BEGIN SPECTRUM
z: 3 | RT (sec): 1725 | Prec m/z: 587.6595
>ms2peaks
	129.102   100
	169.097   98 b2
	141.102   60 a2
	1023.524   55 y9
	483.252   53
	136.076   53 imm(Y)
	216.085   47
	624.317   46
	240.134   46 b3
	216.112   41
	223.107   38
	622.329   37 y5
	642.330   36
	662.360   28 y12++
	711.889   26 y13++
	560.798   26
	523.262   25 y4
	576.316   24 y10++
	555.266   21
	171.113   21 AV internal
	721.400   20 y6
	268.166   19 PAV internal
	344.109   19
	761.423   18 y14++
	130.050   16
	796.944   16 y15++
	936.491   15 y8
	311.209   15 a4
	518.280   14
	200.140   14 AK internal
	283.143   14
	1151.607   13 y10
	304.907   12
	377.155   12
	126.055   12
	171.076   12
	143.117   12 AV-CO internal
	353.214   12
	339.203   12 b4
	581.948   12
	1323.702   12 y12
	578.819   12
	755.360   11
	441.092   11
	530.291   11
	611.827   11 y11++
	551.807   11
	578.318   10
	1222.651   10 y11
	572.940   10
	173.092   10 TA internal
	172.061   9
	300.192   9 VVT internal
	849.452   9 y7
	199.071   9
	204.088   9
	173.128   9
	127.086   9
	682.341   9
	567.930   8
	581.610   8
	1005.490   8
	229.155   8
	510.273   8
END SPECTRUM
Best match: APAVVTAKSSQVVARNY [0.99]
Mods: none
Molecular formula: C77H129N23O24
Monoisotopic mass: 1759.9581 Da
Error: -0.8 ppm
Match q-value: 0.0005
Observed mass: 1759.957 Da
Residues the ladder does not order: A1-P2, A14-Y17

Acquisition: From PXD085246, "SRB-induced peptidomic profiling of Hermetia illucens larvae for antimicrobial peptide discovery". Sample: Hermetia illucens. Sample conditions: material: whole larvae; time: fifth-instar larvae, 24 h after challenge; treatment: untreated control; extract: 8 M urea lysate, ultrafiltration filtrate (peptides). Protease treatment was omitted before the peptides were measured. Instrument and fragmentation method: Q Exactive HF-X, HCD.